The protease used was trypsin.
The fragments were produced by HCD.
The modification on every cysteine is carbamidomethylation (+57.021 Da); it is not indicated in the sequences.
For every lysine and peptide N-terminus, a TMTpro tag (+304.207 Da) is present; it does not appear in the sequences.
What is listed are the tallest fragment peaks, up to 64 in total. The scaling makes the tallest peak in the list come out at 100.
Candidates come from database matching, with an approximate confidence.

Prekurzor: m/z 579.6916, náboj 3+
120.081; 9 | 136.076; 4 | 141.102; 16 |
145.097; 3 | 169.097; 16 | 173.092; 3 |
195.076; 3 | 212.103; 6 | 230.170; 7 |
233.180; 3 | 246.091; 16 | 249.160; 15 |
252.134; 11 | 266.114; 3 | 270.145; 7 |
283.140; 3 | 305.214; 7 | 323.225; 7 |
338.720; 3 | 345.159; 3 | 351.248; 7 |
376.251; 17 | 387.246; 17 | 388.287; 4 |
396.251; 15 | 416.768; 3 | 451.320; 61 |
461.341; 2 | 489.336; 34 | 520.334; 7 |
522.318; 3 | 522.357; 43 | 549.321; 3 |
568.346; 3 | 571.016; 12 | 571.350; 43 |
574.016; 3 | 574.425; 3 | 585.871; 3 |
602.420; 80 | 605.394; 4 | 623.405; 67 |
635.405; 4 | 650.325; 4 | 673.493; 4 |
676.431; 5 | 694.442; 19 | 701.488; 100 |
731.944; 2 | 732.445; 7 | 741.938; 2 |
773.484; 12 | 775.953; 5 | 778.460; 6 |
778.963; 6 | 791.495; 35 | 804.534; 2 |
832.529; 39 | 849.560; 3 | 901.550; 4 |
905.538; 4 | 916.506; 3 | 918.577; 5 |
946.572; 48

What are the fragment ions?
| m/z | ion |
|---|---|
| 451.32 | y1+ |
| 522.36 | y2+ |
| 623.41 | y3+ |
| 694.44 | y4+ |
| 791.50 | y5+ |
| 396.25 | y5++ |
| 905.54 | y6+ |
| 376.25 | b1+ |
| 489.34 | b2+ |
| 602.42 | b3+ |
| 701.49 | b4+ |
| 832.53 | b5+ |
| 946.57 | b6+ |
| 605.39 | y3-H2O+ |
| 676.43 | y4-H2O+ |
| 338.72 | y4-H2O++ |
| 773.48 | y5-H2O+ |
| 387.25 | y5-H2O++ |
| 461.34 | a2+ |
| 574.43 | a3+ |
| 673.49 | a4+ |
| 804.53 | a5+ |
| 918.58 | a6+ |
| 574.02 | parent-NH3+++ |
| 141.10 | internal PA-CO |
| 145.10 | internal AT-CO |
| 169.10 | internal PA |
| 173.09 | internal AT |
| 212.10 | internal NP |
| 246.09 | internal MN |
| 252.13 | internal PAT-H2O |
| 270.15 | internal PAT |
| 283.14 | internal NPA |
| 345.16 | internal VMN |
| 305.21 | tag ion |

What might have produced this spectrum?
AILVMNPATAK
Estimated probability: 99%

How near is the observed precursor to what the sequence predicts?
Error in ppm: +0.8 (calculated m/z 579.6911).

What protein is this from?
Glutamate receptor ionotropic, delta-2 (Grid2, Q61625), residues 230 to 240.

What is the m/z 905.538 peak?
m/z 905.538 is assigned as y6+, that is, the last 6 residues (NPATAK), charge 1+.

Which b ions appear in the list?
b1, b2, b3, b4, b5 and b6.